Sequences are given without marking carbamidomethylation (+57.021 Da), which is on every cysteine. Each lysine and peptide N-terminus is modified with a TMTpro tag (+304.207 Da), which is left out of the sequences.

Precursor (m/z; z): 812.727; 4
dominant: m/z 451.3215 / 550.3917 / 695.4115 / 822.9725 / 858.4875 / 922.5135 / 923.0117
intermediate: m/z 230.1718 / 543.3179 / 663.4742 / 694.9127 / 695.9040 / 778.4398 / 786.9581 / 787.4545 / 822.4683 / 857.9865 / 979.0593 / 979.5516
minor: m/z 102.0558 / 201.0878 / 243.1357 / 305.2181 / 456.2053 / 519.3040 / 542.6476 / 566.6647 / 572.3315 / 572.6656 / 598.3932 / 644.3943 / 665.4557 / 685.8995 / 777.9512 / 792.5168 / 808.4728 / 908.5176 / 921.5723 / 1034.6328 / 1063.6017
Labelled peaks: 451.3215 is y1 +K | 550.3917 is y2 +V | 663.4742 is y3 +L | 792.5168 is y4 +E | 921.5723 is y5 +E | 1034.6328 is y6 +I | 644.3943 is b9^2 | 694.9127 is b10^2 +T | 786.9581 is b12^2 +PS | 822.4683 is b13^2 +A | 857.9865 is b14^2 +A | 922.5135 is b15^2 +E | 979.0593 is b16^2 +L | 685.8995 is b10-H2O^2 | 777.9512 is b12-H2O^2 | 778.4398 is b12-NH3^2 | 1063.6017 is b18-NH3^2 | 808.4728 is prec-NH3^4 | 201.0878 is internal AE | 243.1357 is internal EL | 102.0558 is imm E | 305.2181 is cleaved tag | 695.4115 is b10^2 iso1 | 787.4545 is b12^2 iso1 | 822.9725 is b13^2 iso1 | 858.4875 is b14^2 iso1 | 923.0117 is b15^2 iso1
Assignment: LLVRPTSSETPSAAELVSAIEELVK
Chance of being right: 0.99
Modified residues: only the fixed ones
Calculated monoisotopic mass: 3246.8572 Da
Matched intensity: 84%
Bond coverage: 13 of 24
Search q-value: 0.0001
Protein match: Triple functional domain protein (Trio, Q0KL02)
Protein's organism: Mus musculus
Observed mass: 3246.879 Da
Residues the ladder does not order: L1-E9, P11-S12, V17-A19

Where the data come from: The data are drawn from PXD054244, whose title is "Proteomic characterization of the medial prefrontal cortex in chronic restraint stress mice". Sample organism: Mus musculus. Sample conditions: material: medial prefrontal cortex. The proteins underwent trypsin digestion. Run on Orbitrap Fusion Lumos.